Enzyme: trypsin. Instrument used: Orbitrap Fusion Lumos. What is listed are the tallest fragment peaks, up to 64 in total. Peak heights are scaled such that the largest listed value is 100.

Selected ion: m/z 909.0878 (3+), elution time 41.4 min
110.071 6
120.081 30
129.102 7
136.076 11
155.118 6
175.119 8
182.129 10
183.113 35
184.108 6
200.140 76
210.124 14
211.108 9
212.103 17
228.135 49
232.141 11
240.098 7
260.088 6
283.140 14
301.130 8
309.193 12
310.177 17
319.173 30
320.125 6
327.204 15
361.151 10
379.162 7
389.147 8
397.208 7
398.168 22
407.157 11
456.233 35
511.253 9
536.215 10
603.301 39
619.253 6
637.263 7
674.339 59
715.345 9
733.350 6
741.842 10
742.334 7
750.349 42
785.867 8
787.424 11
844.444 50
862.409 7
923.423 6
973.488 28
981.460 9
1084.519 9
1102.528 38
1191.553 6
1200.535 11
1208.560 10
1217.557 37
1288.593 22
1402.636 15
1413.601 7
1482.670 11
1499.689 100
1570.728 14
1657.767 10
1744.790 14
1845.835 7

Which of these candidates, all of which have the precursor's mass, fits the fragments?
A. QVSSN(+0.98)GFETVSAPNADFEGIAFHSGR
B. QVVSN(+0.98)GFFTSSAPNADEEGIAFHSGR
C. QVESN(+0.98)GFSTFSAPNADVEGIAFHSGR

Option B. Tally of matched b and y ions: 11 for A, 25 for B and 10 for C.

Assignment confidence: 0.95
What each peak is: 175.12 = y_1, 232.14 = y_2, 319.17 = y_3, 456.23 = y_4, 603.30 = y_5, 674.34 = y_6, 787.42 = y_7, 844.44 = y_8, 973.49 = y_9, 1102.53 = y_10, 1217.56 = y_11, 1288.59 = y_12, 1402.64 = y_13, 1499.69 = y_14, 750.35 = y_14 2+, 1570.73 = y_15, 785.87 = y_15 2+, 1657.77 = y_16, 1744.79 = y_17, 1845.84 = y_18, 923.42 = y_18 2+, 228.14 = b_2, 327.20 = b_3, 733.35 = b_7, 981.46 = b_9, 1084.52 = y_10-H2O, 1200.54 = y_11-NH3, 1482.67 = y_14-NH3, 741.84 = y_14-NH3 2+, 210.12 = b_2-H2O, 211.11 = b_2-NH3, 309.19 = b_3-H2O, 310.18 = b_3-NH3, 397.21 = b_4-NH3, 511.25 = b_5-H2O, 715.35 = b_7-H2O, 862.41 = b_8-H2O, 1208.56 = b_12-H2O, 200.14 = a_2, 184.11 = internal PN-CO, 212.10 = internal PN, 260.09 = internal SN(+0.98)G, 283.14 = internal APN, 320.13 = internal N(+0.98)GF, 398.17 = internal PNAD, 407.16 = internal SN(+0.98)GF, 110.07 = imm(H), 120.08 = imm(F)